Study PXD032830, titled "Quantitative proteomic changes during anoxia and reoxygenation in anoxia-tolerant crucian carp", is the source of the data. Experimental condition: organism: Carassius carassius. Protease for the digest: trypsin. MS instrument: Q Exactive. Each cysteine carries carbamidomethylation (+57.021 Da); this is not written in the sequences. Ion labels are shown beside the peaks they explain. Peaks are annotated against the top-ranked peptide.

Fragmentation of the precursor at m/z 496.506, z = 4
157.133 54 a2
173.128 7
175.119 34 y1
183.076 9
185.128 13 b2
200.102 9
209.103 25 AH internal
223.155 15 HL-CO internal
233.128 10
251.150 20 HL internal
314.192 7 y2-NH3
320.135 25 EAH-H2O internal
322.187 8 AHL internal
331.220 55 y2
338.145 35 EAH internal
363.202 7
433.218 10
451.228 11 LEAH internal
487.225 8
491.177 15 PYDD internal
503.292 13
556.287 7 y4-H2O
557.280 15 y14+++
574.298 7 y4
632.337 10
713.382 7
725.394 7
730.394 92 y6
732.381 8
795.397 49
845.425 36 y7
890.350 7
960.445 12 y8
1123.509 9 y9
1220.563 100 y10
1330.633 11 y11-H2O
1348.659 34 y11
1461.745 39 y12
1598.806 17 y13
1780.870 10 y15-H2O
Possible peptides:
  ALEAHLKPYDDGVQDRR - near certain
Mods: none; Theoretical neutral mass: 1981.9970 Da; Matched intensity: 81%; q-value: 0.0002; Measured neutral mass: 1981.995 Da; Order not shown by the fragments: A1-L2, G12-V13, Q14-D15